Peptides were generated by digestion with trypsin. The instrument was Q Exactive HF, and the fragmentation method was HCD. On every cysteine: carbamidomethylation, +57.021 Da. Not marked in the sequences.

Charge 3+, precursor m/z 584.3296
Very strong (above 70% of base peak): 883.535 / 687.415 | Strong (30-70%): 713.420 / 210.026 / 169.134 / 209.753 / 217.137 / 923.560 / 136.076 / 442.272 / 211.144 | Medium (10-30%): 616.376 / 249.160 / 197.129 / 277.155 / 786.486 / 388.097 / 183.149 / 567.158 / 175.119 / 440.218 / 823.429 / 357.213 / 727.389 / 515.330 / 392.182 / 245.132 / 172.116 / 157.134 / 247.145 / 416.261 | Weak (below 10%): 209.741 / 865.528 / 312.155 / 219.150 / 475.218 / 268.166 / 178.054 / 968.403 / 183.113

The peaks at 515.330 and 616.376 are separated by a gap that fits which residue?
The spacing comes out at 101.046. That corresponds to threonine (T), residue mass 101.048.

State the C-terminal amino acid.
R (arginine).

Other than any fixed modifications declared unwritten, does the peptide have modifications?
Nope.

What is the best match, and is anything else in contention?
* IYYLDTVPVATVQLR [very strong]

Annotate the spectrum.
mz,ion
175.119,y1+ +R
416.261,y3+ +QL
515.330,y4+ +V
616.376,y5+ +T
687.415,y6+ +A
786.486,y7+ +V
883.535,y8+ +P
442.272,y8++
277.155,b2+ +IY
440.218,b3+ +Y
865.528,y8-H2O+
249.160,a2+
169.134,internal-VP-CO
197.129,internal-VP
268.166,internal-PVA
392.182,internal-YLD
136.076,imm. Y

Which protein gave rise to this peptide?
Zeta-carotene desaturase (crtQ, P74306), residues 303 to 317.

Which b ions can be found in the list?
b2 and b3.